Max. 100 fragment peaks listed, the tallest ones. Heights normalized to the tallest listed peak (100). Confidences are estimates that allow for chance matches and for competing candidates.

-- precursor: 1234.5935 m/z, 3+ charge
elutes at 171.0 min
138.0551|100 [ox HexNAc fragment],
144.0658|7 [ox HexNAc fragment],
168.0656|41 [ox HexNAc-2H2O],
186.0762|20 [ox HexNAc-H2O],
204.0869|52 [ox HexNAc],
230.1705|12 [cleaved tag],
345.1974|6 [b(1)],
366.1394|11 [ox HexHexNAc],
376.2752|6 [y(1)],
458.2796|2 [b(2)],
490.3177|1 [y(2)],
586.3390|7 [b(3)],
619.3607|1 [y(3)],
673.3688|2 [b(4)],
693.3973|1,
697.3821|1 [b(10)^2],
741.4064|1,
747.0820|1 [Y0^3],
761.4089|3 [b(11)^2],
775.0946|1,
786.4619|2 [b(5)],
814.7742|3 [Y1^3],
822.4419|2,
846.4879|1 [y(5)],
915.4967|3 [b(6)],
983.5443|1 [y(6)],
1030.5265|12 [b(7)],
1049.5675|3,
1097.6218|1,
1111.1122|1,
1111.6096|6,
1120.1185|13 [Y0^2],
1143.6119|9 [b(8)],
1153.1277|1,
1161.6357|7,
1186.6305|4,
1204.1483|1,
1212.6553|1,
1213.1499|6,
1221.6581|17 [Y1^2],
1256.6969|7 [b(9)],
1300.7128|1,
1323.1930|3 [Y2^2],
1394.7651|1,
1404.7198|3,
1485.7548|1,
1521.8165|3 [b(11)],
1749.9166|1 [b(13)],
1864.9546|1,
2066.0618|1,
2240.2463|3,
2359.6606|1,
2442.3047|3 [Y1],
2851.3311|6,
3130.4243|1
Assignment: (tmt)-DLQSLEDILHQVEN(HexNAc4Hex4)K(tmt) isolated at M+2, 0.90
PTMs: a TMT 6/10/11-plex tag on the N-terminus, an N-glycan of composition HexNAc4Hex4 on N14 and a TMT 6/10/11-plex tag on K15 | Monoisotopic mass: 3698.7549 Da | Explained intensity: 86% | Measured neutral mass: 3700.759 Da (M+2 peak)

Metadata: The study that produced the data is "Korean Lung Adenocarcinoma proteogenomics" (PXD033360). Derived from Homo sapiens. Conditions of this sample: material: lung tissue; clinical group: never-smoker lung adenocarcinoma without EGFR or ALK alteration; extract: tryptic peptides, high-pH reversed-phase fraction, global proteome; fraction: 15. Peptides were generated by digestion with trypsin. The instrument in this experiment was Q Exactive; ions were fragmented by HCD.